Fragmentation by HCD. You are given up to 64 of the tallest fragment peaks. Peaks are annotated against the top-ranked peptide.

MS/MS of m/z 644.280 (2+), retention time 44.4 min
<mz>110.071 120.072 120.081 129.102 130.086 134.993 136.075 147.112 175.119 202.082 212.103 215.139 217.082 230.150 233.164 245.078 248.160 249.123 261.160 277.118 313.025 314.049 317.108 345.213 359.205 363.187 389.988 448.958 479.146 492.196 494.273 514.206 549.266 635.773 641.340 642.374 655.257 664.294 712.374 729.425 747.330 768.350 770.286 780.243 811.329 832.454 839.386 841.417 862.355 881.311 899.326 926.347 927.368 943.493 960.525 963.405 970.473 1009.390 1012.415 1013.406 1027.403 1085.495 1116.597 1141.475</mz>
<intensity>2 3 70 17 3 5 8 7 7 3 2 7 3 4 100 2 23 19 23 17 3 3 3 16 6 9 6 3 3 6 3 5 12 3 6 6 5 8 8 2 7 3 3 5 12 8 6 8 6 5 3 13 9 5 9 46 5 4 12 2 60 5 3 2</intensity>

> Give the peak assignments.
mz,ion
120.08,immonium F
129.10,y1-H2O+
130.09,y1-NH3+
147.11,y1+
215.14,internal IT
217.08,internal TD
230.15,y2-H2O+
233.16,a2+
248.16,y2+
261.16,b2+
363.19,y3+
479.15,internal TDM(ox)D
514.21,y8++
549.27,y4+
635.77,precursor-NH3++
664.29,y5+
747.33,y6-CH4SO+
811.33,y6+
862.36,y7-CH4SO+
926.35,y7+
963.41,y8-CH4SO+
1009.39,y8-H2O+
1027.40,y8+

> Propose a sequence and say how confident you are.
1. FITDM(ox)DWDTK (0.99)

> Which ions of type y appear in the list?
y1, y2, y3, y4, y5, y6, y7 and y8.

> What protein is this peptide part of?
Beta,beta-carotene 15,15'-dioxygenase (BCO1, Q9HAY6), residues 517 to 526.

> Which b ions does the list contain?
b2.

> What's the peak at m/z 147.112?
Ion y1+ is the peak at m/z 147.112: the last residue (K), charge 1+.